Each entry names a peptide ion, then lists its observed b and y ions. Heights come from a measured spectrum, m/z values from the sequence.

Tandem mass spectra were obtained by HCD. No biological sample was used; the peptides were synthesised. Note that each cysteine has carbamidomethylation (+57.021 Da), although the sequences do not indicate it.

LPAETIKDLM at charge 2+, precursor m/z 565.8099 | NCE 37
#1 150.058:73 "y1"
#2 211.144:59 "b2"
#3 263.142:24 "y2"
#4 282.181:18 "b3"
#5 411.224:11 "b4"
#6 434.742:32 "b8^2"
#7 506.264:100 "y4"
#8 509.268:70 "y9^2"
#9 512.271:35 "b5"
#10 619.348:31 "y5"
#11 625.356:7 "b6"
#12 720.396:42 "y6"
#13 753.451:11 "b7"
#14 849.439:40 "y7"
#15 868.477:42 "b8"
#16 920.476:70 "y8"

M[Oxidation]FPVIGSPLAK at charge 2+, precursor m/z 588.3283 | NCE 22
#1 147.113:1 "y1"
#2 295.111:47 "b2"
#3 392.164:2 "b3"
#4 428.287:3 "y4"
#5 441.276:47 "y9^2"
#6 491.232:6 "b4"
#7 514.811:1 "y10^2"
#8 515.319:2 "y5"
#9 572.340:21 "y6"
#10 604.316:10 "b5"
#11 685.424:12 "y7"
#12 748.370:1 "b7"
#13 784.493:4 "y8"
#14 881.545:100 "y9"
#15 1028.614:2 "y10"
#16 1029.544:1 "b10"

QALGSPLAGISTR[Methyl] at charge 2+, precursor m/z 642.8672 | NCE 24
#1 189.135:2 "y1"
#2 200.103:21 "b2"
#3 290.182:1 "y2"
#4 313.187:21 "b3"
#5 370.208:6 "b4"
#6 377.214:12 "y3"
#7 414.751:29 "y8^2"
#8 457.241:18 "b5"
#9 458.267:7 "y9^2"
#10 486.777:3 "y10^2"
#11 490.298:3 "y4"
#12 543.319:11 "y11^2"
#13 547.320:24 "y5"
#14 578.838:4 "y12^2"
#15 618.357:20 "y6"
#16 667.377:2 "b7"
#17 731.441:4 "y7"
#18 738.414:3 "b8"
#19 828.494:100 "y8"
#20 908.520:2 "b10"
#21 915.526:15 "y9"
#22 972.547:43 "y10"
#23 1085.631:26 "y11"
#24 1156.668:2 "y12"

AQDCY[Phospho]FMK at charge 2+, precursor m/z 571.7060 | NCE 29
#1 147.113:14 "y1"
#2 200.103:27 "b2"
#3 278.153:7 "y2"
#4 315.130:4 "b3"
#5 414.645:4 "y5^2"
#6 425.222:9 "y3"
#7 472.158:2 "y6^2"
#8 536.187:7 "y7^2"
#9 668.251:12 "y4"
#10 828.282:23 "y5"
#11 943.309:100 "y6"

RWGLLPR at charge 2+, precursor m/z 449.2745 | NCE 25
#1 175.119:41 "y1"
#2 272.172:13 "y2"
#3 513.293:17 "b4"
#4 555.361:28 "y5"
#5 626.377:100 "b5"
#6 723.430:24 "b6"
#7 741.441:95 "y6"

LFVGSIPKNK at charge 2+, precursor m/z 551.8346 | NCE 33
#1 147.113:8 "y1"
#2 261.160:77 "b2"
#3 360.228:2 "b3"
#4 372.224:5 "y7^2"
#5 389.251:3 "y3"
#6 417.250:1 "b4"
#7 421.760:13 "b8^2"
#8 486.303:100 "y4"
#9 495.293:7 "y9^2"
#10 599.388:7 "y5"
#11 686.420:9 "y6"
#12 714.419:2 "b7"
#13 743.441:63 "y7"
#14 842.509:57 "y8"
#15 989.578:8 "y9"

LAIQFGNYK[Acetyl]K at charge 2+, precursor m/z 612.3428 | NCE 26
#1 147.113:21 "y1"
#2 185.128:65 "b2"
#3 298.213:21 "b3"
#4 317.218:8 "y2"
#5 426.271:10 "b4"
#6 463.740:14 "y7^2"
#7 520.282:43 "y8^2"
#8 555.801:3 "y9^2"
#9 573.340:4 "b5"
#10 594.325:4 "y4"
#11 651.346:51 "y5"
#12 798.414:100 "y6"
#13 926.473:66 "y7"
#14 1110.594:16 "y9"

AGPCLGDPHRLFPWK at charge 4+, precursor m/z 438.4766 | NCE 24
#1 129.066:5 "b2"
#2 147.113:2 "y1"
#3 360.875:100 "y8^3"
#4 386.149:3 "b4"
#5 418.224:1 "y10^3"
#6 430.245:4 "y3"
#7 455.919:2 "y11^3"
#8 492.282:7 "y7^2"
#9 499.233:2 "b5"
#10 509.263:3 "y12^3"
#11 540.809:29 "y8^2"
#12 541.614:18 "y13^3"
#13 560.621:5 "y14^3"
#14 598.322:2 "y9^2"
#15 626.833:8 "y10^2"
#16 671.282:5 "b7"
#17 683.375:6 "y11^2"
#18 763.390:5 "y12^2"

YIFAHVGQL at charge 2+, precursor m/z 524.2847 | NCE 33
#1 132.102:19 "y1"
#2 260.160:4 "y2"
#3 277.155:28 "b2"
#4 317.182:2 "y3"
#5 416.250:6 "y4"
#6 424.223:4 "b3"
#7 553.309:41 "y5"
#8 624.346:14 "y6"
#9 632.319:5 "b5"
#10 731.388:5 "b6"
#11 771.415:100 "y7"
#12 884.499:12 "y8"

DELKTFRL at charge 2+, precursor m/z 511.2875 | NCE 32
#1 132.102:2 "y1"
#2 245.077:61 "b2"
#3 288.203:4 "y2"
#4 332.711:19 "y5^2"
#5 358.161:3 "b3"
#6 389.253:19 "y6^2"
#7 435.271:17 "y3"
#8 445.740:9 "b7^2"
#9 453.774:6 "y7^2"
#10 536.319:100 "y4"
#11 587.304:3 "b5"
#12 664.414:88 "y5"
#13 777.498:38 "y6"

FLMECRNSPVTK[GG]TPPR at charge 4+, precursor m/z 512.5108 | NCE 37
#1 175.119:46 "y1"
#2 185.116:5 "y3^2"
#3 261.160:28 "b2"
#4 272.172:23 "y2"
#5 369.224:100 "y3"
#6 407.233:6 "y6^2"
#7 470.272:70 "y4"
#8 476.212:4 "b7^2"
#9 712.410:16 "y5"
#10 763.896:12 "y12^2"
#11 813.458:43 "y6"
#12 828.418:13 "y13^2"
#13 912.526:6 "y7"
#14 1009.579:5 "y8"

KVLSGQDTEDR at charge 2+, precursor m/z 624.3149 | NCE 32
#1 175.119:16 "y1"
#2 228.171:10 "b2"
#3 290.146:11 "y2"
#4 341.255:9 "b3"
#5 419.188:2 "y3"
#6 428.287:2 "b4"
#7 510.733:2 "y9^2"
#8 520.236:16 "y4"
#9 635.263:7 "y5"
#10 728.394:4 "b7"
#11 763.322:4 "y6"
#12 820.343:25 "y7"
#13 907.375:61 "y8"
#14 958.484:3 "b9"
#15 1020.459:100 "y9"
#16 1073.511:3 "b10"
#17 1119.528:30 "y10"